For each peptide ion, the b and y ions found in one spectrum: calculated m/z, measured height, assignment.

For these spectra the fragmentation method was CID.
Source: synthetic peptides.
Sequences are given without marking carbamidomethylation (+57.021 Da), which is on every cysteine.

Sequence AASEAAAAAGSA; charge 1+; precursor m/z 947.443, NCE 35
(430.1932,0.02) b5+,(447.2198,0.04) y6+
(501.2303,0.05) b6+,(518.2569,0.02) y7+
(572.2675,0.19) b7+,(589.2940,0.02) y8+
(643.3046,0.46) b8+,(714.3417,0.74) b9+
(771.3632,0.48) b10+,(805.3687,0.03) y10+
(858.3952,1.00) b11+

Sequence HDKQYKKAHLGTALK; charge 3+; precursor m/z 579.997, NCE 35
(253.0931,0.24) b2+,(370.2267,0.07) y7++
(400.7061,0.12) b6++,(405.7452,0.04) y8++
(464.7536,0.25) b7++,(469.7927,0.11) y9++
(489.3031,0.20) y5+,(500.2722,0.15) b8++
(509.2467,0.06) b4+,(568.8016,0.92) b9++
(602.3872,0.12) y6+,(615.3719,0.10) y11++
(625.3436,0.10) b10++,(653.8544,0.07) b11++
(672.3100,0.07) b5+,(679.4012,0.24) y12++
(704.3782,0.06) b12++,(739.4461,0.37) y7+
(743.4487,0.41) y13++,(796.4388,1.00) b14++
(800.4050,0.44) b6+,(810.4832,0.30) y8+
(928.4999,0.02) b7+,(938.5782,0.09) y9+
(999.5370,0.05) b8+,(1066.6731,0.02) y10+
(1229.7365,0.05) y11+,(1357.7950,0.02) y12+

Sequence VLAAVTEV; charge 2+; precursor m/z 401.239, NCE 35
(118.0863,0.17) y1+,(247.1288,0.17) y2+
(447.2449,0.50) y4+,(555.3501,0.25) b6+
(684.3926,1.00) b7+

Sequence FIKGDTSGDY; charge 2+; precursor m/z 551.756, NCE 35
(182.0812,0.31) y1+,(261.1598,0.24) b2+
(297.1081,0.16) y2+,(354.1296,0.07) y3+
(375.1951,0.02) b7++,(389.2547,0.06) b3+
(441.1616,0.10) y4+,(446.2762,0.02) b4+
(461.2193,0.70) b9++,(478.2220,0.01) y9++
(542.2093,0.49) y5+,(561.3031,0.10) b5+
(662.3508,0.17) b6+,(714.2577,0.22) y7+
(749.3828,0.20) b7+,(806.4043,0.22) b8+
(842.3527,1.00) y8+,(921.4312,0.93) b9+
(955.4367,0.03) y9+

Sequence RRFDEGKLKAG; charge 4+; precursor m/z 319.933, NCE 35
(147.0764,0.02) y2+,(194.6314,0.04) y4++
(258.6788,0.03) y5++,(275.1714,0.05) y3+
(287.1896,0.58) y6++,(288.1561,1.00) b4++
(297.1595,0.07) b7+++,(334.8542,0.02) b8+++
(351.7109,0.11) y7++,(352.6774,0.68) b5++
(377.5525,0.09) b9+++,(381.1881,0.22) b6++
(388.2554,0.16) y4+,(401.2315,0.07) b10+++
(445.2356,0.07) b7++,(516.3504,0.02) y5+

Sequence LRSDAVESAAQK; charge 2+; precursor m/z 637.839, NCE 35
(270.1924,0.07) b2+,(275.1714,0.12) y2+
(346.2085,0.18) y3+,(357.2245,0.03) b3+
(386.2034,0.03) b7++,(417.2456,0.13) y4+
(429.7194,0.05) b8++,(465.2380,0.09) b9++
(472.2514,0.61) b4+,(500.7565,0.09) b10++
(504.2776,0.60) y5+,(543.2885,0.18) b5+
(564.7858,0.02) b11++,(581.2966,0.01) y11++
(642.3569,0.07) b6+,(732.3887,0.10) y7+
(771.3995,0.78) b7+,(803.4258,0.52) y8+
(858.4316,0.20) b8+,(918.4527,0.04) y9+
(929.4687,0.57) b9+,(1000.5058,1.00) b10+
(1005.4847,0.27) y10+,(1128.5643,0.77) b11+

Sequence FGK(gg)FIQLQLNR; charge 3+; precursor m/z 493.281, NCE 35
(175.1190,0.04) y1+,(205.0972,0.03) b2+
(265.6559,0.06) y4++,(289.1619,0.20) y2+
(322.1979,0.26) y5++,(354.1974,0.15) b5++
(386.2272,0.18) y6++,(402.2459,0.68) y3+
(418.2267,0.55) b6++,(442.7693,0.10) y7++
(447.2350,0.12) b3+,(474.7687,0.82) b7++
(516.3035,0.07) y8++,(530.3045,1.00) y4+
(538.7980,0.29) b8++,(594.3035,0.09) b4+
(595.3400,0.16) b9++,(637.3724,0.16) y9++
(643.3886,0.68) y5+,(652.3615,0.03) b10++
(665.8831,0.11) y10++,(707.3875,0.26) b5+
(771.4471,0.08) y6+,(835.4461,0.18) b6+
(948.5302,0.04) b7+

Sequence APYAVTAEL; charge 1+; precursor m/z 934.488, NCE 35
(332.1816,0.16) y3+,(403.1976,0.13) b4+
(502.2660,0.18) b5+,(532.2977,0.05) y5+
(603.3348,0.19) y6+,(674.3508,0.37) b7+
(766.3981,0.01) y7+,(803.3934,1.00) b8+
(863.4509,0.02) y8+

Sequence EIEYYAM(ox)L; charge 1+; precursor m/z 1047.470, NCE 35
(350.1744,0.08) y3+,(372.1765,0.03) b3+
(513.2377,0.34) y4+,(535.2399,0.06) b4+
(676.3011,0.43) y5+,(698.3032,0.32) b5+
(769.3403,0.59) b6+,(805.3437,0.22) y6+
(916.3757,1.00) b7+

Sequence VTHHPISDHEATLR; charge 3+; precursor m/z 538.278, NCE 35
(175.1190,0.03) y1+,(201.1234,0.02) b2+
(338.1823,0.08) b3+,(363.6983,0.19) y6++
(386.7086,0.01) b7++,(389.2507,0.03) y3+
(421.2118,0.02) y7++,(444.2221,0.03) b8++
(460.2878,0.18) y4+,(464.7278,0.08) y8++
(475.2412,0.12) b4+,(512.7516,0.09) b9++
(521.2698,0.09) y9++,(569.7962,1.00) y10++
(577.2729,0.08) b10++,(589.3304,0.18) y5+
(612.7914,0.02) b11++,(638.3256,0.40) y11++
(685.3780,0.02) b6+,(706.8551,0.27) y12++
(726.3893,0.06) y6+,(757.3790,0.02) y13++
(841.4163,0.01) y7+,(887.4370,0.07) b8+
(928.4483,0.07) y8+,(1041.5323,0.03) y9+
(1138.5851,0.06) y10+